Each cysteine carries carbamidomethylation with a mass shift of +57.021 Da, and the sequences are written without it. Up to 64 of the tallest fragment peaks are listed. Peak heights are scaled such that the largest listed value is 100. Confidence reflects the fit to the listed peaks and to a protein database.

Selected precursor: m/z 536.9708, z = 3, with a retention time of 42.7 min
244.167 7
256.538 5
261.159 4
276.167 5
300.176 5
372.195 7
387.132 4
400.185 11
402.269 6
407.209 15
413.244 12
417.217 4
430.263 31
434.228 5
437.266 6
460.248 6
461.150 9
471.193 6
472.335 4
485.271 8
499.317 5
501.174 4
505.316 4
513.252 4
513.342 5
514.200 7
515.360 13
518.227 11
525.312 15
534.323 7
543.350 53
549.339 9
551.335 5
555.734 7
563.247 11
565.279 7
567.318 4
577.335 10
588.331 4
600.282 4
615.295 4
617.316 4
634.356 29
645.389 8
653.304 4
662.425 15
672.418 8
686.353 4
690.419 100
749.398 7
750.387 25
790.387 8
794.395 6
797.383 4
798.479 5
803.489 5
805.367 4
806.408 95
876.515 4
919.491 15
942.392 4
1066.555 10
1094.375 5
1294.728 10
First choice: KSTLIFLGDNIYPK
Chance of being right: 0.45
Next best: KSTLLFLGDNIYPK (prob. 0.45)
The I/L forms fit the peaks equally well.
Neutral mass: 1607.891 Da
Peak labels (top candidate): 244.167 -> y2 | 634.356 -> y5 | 806.408 -> y7 | 919.491 -> y8 | 460.248 -> y8^2+ | 1066.555 -> y9 | 430.263 -> b4 | 543.350 -> b5 | 690.419 -> b6 | 413.244 -> b4-NH3 | 672.418 -> b6-H2O | 402.269 -> a4 | 662.425 -> a6 | 261.159 -> internal IF | 400.185 -> internal LGDN

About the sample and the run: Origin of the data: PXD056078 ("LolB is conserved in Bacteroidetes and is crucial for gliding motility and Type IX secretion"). The sample was obtained from Flavobacterium johnsoniae. For digestion, trypsin was used. The instrument in this experiment was timsTOF Pro.